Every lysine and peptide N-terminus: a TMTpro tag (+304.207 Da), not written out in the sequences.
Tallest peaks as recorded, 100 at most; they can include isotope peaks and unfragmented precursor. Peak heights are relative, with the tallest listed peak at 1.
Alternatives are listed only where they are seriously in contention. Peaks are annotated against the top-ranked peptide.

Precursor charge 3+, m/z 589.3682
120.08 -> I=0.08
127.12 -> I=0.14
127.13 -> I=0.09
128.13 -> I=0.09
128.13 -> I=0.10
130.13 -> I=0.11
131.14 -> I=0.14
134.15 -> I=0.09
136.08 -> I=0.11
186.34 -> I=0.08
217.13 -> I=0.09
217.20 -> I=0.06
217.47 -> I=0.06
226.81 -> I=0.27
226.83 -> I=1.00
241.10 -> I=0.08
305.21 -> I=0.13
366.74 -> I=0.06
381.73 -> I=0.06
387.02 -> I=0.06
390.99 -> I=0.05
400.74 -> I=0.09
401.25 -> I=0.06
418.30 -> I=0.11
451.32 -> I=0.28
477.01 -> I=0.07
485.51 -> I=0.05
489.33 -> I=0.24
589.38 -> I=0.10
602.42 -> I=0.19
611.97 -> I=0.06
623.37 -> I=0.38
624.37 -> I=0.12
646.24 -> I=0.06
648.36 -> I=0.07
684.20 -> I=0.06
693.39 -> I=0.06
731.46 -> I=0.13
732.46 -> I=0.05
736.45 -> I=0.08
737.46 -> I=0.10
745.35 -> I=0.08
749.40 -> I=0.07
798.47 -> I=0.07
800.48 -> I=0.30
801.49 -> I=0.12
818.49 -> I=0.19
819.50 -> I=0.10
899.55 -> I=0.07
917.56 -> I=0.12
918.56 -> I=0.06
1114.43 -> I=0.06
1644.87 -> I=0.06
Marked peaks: 451.32 [y1+ +K] | 623.37 [y3+ +GD] | 736.45 [y4+ +L] | 418.30 [b1+ +I] | 489.33 [b2+ +A] | 602.42 [b3+ +L] | 731.46 [b4+ +E] | 818.49 [b5+ +S] | 917.56 [b6+ +V] | 800.48 [b5-H2O+] | 899.55 [b6-H2O+] | 305.21 [whole tag] | 127.12 [tag reporter] | 127.13 [tag reporter] | 128.13 [tag reporter] | 128.13 [tag reporter] | 130.13 [tag reporter] | 131.14 [tag reporter] | 134.15 [tag reporter] | 624.37 [y3+ 13C] | 732.46 [b4+ 13C] | 801.49 [b5-H2O+ 13C] | 819.50 [b5+ 13C] | 918.56 [b6+ 13C]
Hits:
  IALESVLLGDK [0.99]
Chemical formula: C68[13C]14H142N14[15N]4O23
Theoretical neutral mass: 1765.0846 Da
Error: -1.1 ppm
Explained intensity: 52%
Backbone bonds with an ion: 9 of 10
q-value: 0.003

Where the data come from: Protein digestion was performed with trypsin. What were the spectra measured on? Orbitrap Fusion Lumos.